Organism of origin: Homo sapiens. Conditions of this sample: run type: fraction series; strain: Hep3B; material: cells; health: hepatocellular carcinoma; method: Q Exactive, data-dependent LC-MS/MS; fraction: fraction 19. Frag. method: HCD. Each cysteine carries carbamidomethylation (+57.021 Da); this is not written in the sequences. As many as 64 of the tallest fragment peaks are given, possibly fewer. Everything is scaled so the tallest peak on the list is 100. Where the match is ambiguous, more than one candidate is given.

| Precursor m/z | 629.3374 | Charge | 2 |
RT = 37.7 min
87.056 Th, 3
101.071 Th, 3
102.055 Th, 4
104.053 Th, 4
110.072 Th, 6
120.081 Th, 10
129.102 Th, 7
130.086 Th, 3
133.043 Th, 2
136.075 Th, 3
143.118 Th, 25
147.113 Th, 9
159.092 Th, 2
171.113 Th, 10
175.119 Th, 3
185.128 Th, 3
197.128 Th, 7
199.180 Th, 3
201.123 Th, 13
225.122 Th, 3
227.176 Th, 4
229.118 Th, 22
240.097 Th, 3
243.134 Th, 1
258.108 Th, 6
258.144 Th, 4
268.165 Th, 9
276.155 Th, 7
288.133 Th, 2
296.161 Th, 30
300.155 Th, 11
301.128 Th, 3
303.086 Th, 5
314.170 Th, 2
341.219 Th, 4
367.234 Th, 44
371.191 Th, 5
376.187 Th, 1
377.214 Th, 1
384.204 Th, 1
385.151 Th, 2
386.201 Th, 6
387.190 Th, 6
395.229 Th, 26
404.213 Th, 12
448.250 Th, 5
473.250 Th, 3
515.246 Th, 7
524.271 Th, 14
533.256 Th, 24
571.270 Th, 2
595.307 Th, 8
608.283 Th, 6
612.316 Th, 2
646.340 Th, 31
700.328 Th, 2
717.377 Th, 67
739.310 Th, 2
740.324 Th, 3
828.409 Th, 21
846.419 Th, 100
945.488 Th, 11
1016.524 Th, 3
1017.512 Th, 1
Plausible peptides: {"QLAVEALEQEK": "99%"}
Mods: none
Calculated mass: 1256.6612 Da
Backbone bonds with an ion: 9 of 10
Protein: Nestin (NES, P48681)
Precursor neutral mass: 1256.660 Da
Assigned peaks: 147.113 [y1], 276.155 [y2], 404.213 [y3], 533.256 [y4], 646.340 [y5], 717.377 [y6], 846.419 [y7], 945.488 [y8], 473.250 [y8²⁺], 1016.524 [y9], 129.102 [y1-H2O], 130.086 [y1-NH3], 258.144 [y2-H2O], 386.201 [y3-H2O], 387.190 [y3-NH3], 515.246 [y4-H2O], 828.409 [y7-H2O], 225.122 [b2-NH3], 296.161 [b3-NH3], 395.229 [b4-NH3], 524.271 [b5-NH3], 595.307 [b6-NH3], 101.071 [a1], 143.118 [int AV-CO], 171.113 [int AV], 185.128 [int LA], 201.123 [int VE-CO], 229.118 [int VE], 240.097 [int EQ-H2O], 243.134 [int LE], 258.108 [int EQ], 300.155 [int AVE], 314.170 [int EAL], 371.191 [int LEQ], 102.055 [imm(E)]